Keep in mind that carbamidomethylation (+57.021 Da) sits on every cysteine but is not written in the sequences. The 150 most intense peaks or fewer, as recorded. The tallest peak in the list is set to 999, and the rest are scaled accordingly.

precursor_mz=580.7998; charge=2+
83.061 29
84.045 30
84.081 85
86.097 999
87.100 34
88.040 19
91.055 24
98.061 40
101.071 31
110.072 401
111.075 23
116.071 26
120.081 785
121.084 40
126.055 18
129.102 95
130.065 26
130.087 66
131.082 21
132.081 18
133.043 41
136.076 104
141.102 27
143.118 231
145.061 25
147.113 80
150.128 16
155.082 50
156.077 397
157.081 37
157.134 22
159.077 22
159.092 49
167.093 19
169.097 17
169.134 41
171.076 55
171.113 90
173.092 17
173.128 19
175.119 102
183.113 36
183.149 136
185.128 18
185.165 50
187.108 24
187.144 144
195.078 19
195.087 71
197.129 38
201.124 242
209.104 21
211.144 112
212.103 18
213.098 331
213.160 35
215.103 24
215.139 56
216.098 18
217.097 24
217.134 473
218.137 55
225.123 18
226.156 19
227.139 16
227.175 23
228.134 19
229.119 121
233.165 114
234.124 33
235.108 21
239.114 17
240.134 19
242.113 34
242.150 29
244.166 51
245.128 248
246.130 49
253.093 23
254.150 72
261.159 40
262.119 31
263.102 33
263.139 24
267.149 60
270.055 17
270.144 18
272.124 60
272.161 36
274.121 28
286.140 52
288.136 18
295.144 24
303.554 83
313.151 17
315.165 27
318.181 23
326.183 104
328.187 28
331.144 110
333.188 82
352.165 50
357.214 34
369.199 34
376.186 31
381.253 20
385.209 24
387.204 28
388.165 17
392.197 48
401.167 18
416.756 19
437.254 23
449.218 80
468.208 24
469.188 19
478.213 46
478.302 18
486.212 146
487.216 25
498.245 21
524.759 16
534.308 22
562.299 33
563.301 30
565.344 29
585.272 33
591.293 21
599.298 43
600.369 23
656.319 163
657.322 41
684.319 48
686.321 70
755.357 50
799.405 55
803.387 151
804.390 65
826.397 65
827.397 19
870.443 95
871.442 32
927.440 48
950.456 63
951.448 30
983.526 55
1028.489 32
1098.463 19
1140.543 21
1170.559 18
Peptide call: IPFFGICLGH
Confidence: 0.99
Lower-ranked matches: none found
PTMs: only the fixed ones; Elemental formula: C56H81N13O12S; Calculated monoisotopic mass: 1159.5848 Da; Precursor mass error: +0.2 ppm; Intensity explained: 58%; Bonds covered: 8 of 9; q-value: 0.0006; Protein: Carbamoyl phosphate synthase small chain (carA, P63729); Position in protein: 242-251; Taxon: Staphylococcus aureus; Peptide ends: one end was not made by the enzyme
Peak assignments: 156.077 = y1, 213.098 = y2, 326.183 = y3, 486.212 = y4, 599.298 = y5, 656.319 = y6, 803.387 = y7, 950.456 = y8, 211.144 = b2, 562.299 = b5, 195.087 = y2-H2O, 183.149 = a2, 534.308 = a5, 143.118 = int(GI-CO), 171.113 = int(GI), 217.134 = int(PF-CO), 245.128 = int(PF), 267.149 = int(FF-CO), 274.121 = int(IC), 295.144 = int(FF), 318.181 = int(FGI), 331.144 = int(GIC), 352.165 = int(FFG), 387.204 = int(ICL), 392.197 = int(PFF), 449.218 = int(PFFG), 478.213 = int(FGIC), 86.097 = imm(L/I), 110.072 = imm(H), 120.081 = imm(F), 133.043 = imm(C(cam)), 87.100 = imm(L/I) 13C, 111.075 = imm(H) 13C, 121.084 = imm(F) 13C, 157.081 = y1 13C, 218.137 = int(PF-CO) 13C, 246.130 = int(PF) 13C, 487.216 = y4 13C, 657.322 = y6 13C, 804.390 = y7 13C

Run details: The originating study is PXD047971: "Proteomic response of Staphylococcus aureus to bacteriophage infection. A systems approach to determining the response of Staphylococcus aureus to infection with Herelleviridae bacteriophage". Sample species: Staphylococcus aureus. Recorded for this sample: strain: SA191REV (sequence type 239); material: cells; medium: LB. Proteins were subjected to digestion with trypsin. MS instrument: Q Exactive HF.